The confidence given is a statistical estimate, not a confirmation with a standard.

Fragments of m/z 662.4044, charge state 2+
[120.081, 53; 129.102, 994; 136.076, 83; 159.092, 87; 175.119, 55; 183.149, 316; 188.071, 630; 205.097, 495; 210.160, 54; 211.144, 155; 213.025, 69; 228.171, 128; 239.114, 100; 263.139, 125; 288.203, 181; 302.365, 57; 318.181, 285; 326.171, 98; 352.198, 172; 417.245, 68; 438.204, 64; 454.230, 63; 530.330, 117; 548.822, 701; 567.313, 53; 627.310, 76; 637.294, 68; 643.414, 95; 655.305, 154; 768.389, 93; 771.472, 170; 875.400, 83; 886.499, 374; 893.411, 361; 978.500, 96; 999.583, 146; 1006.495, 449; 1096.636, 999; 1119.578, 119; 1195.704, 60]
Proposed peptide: KVPLDQLIELR, very strong, 99%
PTMs: none
Calculated monoisotopic mass: 1322.7922 Da
Precursor error: +1.6 ppm
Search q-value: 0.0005
Measured neutral mass: 1322.794 Da
Order taken from the database: none
Fragment matches: 175.119 y1 | 210.160 b2-H2O | 211.144 b2-NH3 | 228.171 b2 | 288.203 y2 | 326.171 PLD internal | 417.245 y3 | 454.230 PLDQ internal | 530.330 y4 | 548.822 y9++ | 567.313 PLDQL internal | 643.414 y5 | 771.472 y6 | 886.499 y7 | 999.583 y8 | 1096.636 y9 | 1195.704 y10

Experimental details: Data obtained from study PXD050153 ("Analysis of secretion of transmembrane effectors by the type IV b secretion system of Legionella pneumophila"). The biological material was derived from Legionella pneumophila. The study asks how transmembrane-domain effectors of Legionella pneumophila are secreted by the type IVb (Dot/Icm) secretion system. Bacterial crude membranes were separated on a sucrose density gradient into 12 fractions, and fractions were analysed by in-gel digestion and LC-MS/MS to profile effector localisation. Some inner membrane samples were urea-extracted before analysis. Digested with trypsin. MS2 spectra: HCD, acquired on Q Exactive.